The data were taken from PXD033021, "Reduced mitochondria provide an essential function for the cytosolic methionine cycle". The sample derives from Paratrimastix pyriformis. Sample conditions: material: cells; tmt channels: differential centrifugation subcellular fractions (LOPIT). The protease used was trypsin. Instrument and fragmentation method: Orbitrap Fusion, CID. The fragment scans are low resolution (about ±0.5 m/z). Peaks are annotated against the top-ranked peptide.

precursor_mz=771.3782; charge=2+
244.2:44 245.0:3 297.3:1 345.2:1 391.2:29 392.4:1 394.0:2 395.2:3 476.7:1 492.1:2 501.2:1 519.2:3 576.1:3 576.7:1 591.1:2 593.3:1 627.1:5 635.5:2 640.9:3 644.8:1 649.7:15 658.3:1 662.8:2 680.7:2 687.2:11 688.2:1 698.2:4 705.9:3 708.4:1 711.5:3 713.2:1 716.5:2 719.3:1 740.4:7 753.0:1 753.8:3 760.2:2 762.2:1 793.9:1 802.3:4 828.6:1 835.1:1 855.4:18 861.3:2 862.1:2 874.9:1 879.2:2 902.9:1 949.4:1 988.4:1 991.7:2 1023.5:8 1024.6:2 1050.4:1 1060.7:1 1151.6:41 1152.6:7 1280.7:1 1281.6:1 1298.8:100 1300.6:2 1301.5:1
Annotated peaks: {"y2": 244.2, "y3": 391.2, "y4": 519.2, "y6": 687.2, "y7": 802.3, "b4": 740.4, "b5": 855.4, "b7": 1023.5, "b8": 1151.6, "b9": 1298.8, "y6 M+1": 688.2, "b7 M+1": 1024.6, "b8 M+1": 1152.6}
Proposed peptides:
1. (tmt)-DFTFDPAQFPQ, confident, 99%
Modifications: a TMT 6/10/11-plex tag on the N-terminus
Molecular formula: C70[13C]4H101N14[15N]O21
Calculated monoisotopic mass: 1540.7401 Da
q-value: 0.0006
Observed mass: 1540.742 Da
Peptide ends: one end was not made by the enzyme
Order not fixed by the main ion series: D1-F4, P6-A7, P10-Q11